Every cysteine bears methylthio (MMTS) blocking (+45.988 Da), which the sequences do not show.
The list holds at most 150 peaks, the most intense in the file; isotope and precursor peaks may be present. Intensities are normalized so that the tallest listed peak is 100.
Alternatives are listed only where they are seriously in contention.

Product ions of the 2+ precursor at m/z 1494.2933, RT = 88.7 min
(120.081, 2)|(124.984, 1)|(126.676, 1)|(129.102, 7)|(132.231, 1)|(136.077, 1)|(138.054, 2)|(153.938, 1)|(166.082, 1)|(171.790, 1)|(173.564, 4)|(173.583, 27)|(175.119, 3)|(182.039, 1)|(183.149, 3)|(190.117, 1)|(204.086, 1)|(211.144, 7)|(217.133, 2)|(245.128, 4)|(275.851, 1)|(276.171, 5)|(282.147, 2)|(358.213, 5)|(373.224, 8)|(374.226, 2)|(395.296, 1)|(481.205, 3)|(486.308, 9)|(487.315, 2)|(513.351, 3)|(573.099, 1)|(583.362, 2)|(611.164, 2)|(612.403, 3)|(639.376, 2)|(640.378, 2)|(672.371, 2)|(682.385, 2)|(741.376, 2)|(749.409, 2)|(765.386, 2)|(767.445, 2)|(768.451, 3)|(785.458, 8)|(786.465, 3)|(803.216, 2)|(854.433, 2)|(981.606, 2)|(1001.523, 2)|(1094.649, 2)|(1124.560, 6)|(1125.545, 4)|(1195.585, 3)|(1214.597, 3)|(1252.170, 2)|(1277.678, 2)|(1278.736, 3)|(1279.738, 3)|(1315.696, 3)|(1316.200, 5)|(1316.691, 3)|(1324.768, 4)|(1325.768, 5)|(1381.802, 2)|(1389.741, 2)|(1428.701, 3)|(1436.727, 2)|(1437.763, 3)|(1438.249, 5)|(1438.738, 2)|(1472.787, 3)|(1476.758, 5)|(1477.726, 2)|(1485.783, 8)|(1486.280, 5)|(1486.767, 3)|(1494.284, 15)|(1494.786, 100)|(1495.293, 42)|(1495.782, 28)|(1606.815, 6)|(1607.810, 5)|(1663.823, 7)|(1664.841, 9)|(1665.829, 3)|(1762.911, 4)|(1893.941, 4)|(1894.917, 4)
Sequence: LPFKPTTPVIMVGPGTGVAPFMGFIQER (prob. 99%)
Theoretical neutral mass: 2986.5813 Da
Precursor mass error: -3.1 ppm
Explained intensity: 29%
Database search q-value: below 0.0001
Source protein: NADPH--cytochrome P450 reductase (Por, P37040)
Residues: 520-547
Organism: Mus musculus
Measured neutral mass: 2986.572 Da
Stretches of unproven order: P8-I10, P14-G15, T16-V18, P20-M22, G23-E27
Fragment ions:
175.119  y1
749.409  y6
1124.560  y9
1195.585  y10
1606.815  y15
1663.823  y16
1762.911  y17
1893.941  y18
1315.696  y25 2+
1437.763  y27 2+
211.144  b2
358.213  b3
486.308  b4
583.362  b5
785.458  b7
1094.649  b10
1324.768  b12
1381.802  b13
768.451  b15 2+
767.445  b7-H2O
183.149  a2
1485.783  parent-NH3 2+
373.224  int PFK
672.371  int PFKPTT
120.081  immonium F
374.226  int PFK isotope
487.315  b4 isotope
786.465  b7 isotope
1316.200  y25 2+ isotope
1316.691  y25 2+ 2nd isotope
1325.768  b12 isotope
1486.280  parent-NH3 2+ isotope
1607.810  y15 isotope

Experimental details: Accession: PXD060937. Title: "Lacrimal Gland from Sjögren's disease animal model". The sample under study is from Mus musculus. Experimental condition: material: lacrimal gland; strain: BALB/c; health: healthy control; time: 38 weeks of age; extract: urea lysate, S-Trap tryptic digest. The protease used was trypsin. The fragmentation method was HCD, and the measurements were made on Orbitrap Fusion ETD.